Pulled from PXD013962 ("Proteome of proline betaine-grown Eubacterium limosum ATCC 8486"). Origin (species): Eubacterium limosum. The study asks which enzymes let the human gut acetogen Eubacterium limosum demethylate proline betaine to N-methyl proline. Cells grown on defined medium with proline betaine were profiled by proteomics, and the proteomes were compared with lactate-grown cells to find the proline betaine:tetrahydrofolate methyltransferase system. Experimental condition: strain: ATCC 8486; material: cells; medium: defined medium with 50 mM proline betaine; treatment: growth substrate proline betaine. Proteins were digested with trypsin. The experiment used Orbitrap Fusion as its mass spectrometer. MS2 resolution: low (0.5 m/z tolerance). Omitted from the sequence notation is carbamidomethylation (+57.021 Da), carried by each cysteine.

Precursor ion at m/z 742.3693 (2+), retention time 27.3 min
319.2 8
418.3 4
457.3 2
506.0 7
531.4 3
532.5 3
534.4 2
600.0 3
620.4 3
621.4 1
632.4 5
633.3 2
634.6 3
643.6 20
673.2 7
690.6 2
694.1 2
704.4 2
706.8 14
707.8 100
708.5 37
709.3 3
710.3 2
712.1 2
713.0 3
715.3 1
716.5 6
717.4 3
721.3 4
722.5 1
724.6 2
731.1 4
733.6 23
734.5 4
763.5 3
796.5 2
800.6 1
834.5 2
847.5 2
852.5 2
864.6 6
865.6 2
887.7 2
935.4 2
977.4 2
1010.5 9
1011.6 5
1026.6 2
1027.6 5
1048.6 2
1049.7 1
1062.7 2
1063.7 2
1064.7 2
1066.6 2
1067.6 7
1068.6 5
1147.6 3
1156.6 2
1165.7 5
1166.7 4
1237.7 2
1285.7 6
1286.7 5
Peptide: VVEEYTMTIVDGK
P(correct): 0.99
Elemental formula: C65H106N14O23S | Measured neutral mass: 1482.724 Da | Residues the ladder does not order: D11-K13
Annotation:
319.2 8 y3
418.3 4 y4
457.3 2 b4
506.0 7 ?
531.4 3 y5
532.5 3 ?
534.4 2 ?
600.0 3 ?
620.4 3 b5
621.4 1 b5 iso1
632.4 5 y6
633.3 2 y6 iso1
634.6 3 ?
643.6 20 y11++
673.2 7 ?
690.6 2 ?
694.1 2 ?
704.4 2 ?
706.8 14 ?
707.8 100 ?
708.5 37 ?
709.3 3 ?
710.3 2 ?
712.1 2 ?
713.0 3 ?
715.3 1 ?
716.5 6 ?
717.4 3 ?
721.3 4 b6
722.5 1 ?
724.6 2 ?
731.1 4 ?
733.6 23 parent-H2O++
734.5 4 ?
763.5 3 y7
796.5 2 ?
800.6 1 ?
834.5 2 ?
847.5 2 ?
852.5 2 b7
864.6 6 y8
865.6 2 y8 iso1
887.7 2 ?
935.4 2 ?
977.4 2 ?
1010.5 9 y9-NH3
1011.6 5 y9-NH3 iso1
1026.6 2 ?
1027.6 5 y9
1048.6 2 b9-H2O
1049.7 1 b9-H2O iso1
1062.7 2 ?
1063.7 2 ?
1064.7 2 ?
1066.6 2 b9
1067.6 7 ?
1068.6 5 ?
1147.6 3 b10-H2O
1156.6 2 y10
1165.7 5 b10
1166.7 4 b10 iso1
1237.7 2 ?
1285.7 6 y11
1286.7 5 y11 iso1